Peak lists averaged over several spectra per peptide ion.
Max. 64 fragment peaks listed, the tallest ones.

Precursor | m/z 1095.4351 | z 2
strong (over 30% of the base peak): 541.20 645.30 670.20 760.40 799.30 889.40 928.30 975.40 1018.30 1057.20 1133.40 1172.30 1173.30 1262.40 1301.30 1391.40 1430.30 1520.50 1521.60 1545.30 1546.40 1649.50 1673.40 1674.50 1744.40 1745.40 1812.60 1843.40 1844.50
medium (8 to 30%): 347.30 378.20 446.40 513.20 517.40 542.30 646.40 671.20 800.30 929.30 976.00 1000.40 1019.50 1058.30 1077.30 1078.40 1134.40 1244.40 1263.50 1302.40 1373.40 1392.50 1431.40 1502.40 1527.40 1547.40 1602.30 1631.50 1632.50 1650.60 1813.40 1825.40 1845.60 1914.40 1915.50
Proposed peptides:
1) Q[Gln->pyro-Glu]EHYEEEEDEEDGAAVAEK | 99%
Modifications: cyclisation to pyroglutamate on Q1
Molecular formula: C90H128N22O42
Matched intensity: 95%
Residues whose order the peaks leave open: Q1-E2, E18-K19
Assignments: 347.30: y3 | 378.20: b3 | 446.40: y4 | 513.20: a4 | 517.40: y5 | 541.20: b4 | 542.30: b4 isotope | 645.30: y7 | 646.40: y7 isotope | 670.20: b5 | 671.20: b5 isotope | 760.40: y8 | 799.30: b6 | 800.30: b6 isotope | 889.40: y9 | 928.30: b7 | 929.30: b7 isotope | 975.40: y17++ | 1000.40: y10-H2O | 1018.30: y10 | 1057.20: b8 | 1058.30: b8 isotope | 1133.40: y11 | 1134.40: y11 isotope | 1172.30: b9 | 1173.30: b9 isotope | 1244.40: y12-H2O | 1262.40: y12 | 1263.50: y12 isotope | 1301.30: b10 | 1302.40: b10 isotope | 1373.40: y13-H2O | 1391.40: y13 | 1392.50: y13 isotope | 1430.30: b11 | 1431.40: b11 isotope | 1502.40: y14-H2O | 1520.50: y14 | 1521.60: y14 isotope | 1527.40: b12-H2O | 1545.30: b12 | 1546.40: b12 isotope | 1602.30: b13 | 1631.50: y15-H2O | 1632.50: y15-H2O isotope | 1649.50: y15 | 1650.60: y15 isotope | 1673.40: b14 | 1674.50: b14 isotope | 1744.40: b15 | 1745.40: b15 isotope | 1812.60: y16 | 1813.40: y16 isotope | 1825.40: b16-H2O | 1843.40: b16 | 1844.50: b16 isotope | 1914.40: b17 | 1915.50: b17 isotope

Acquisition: Sample origin: Rattus norvegicus. Fragmented by CID. Low-resolution MS/MS; allow 0.5 m/z on fragment masses.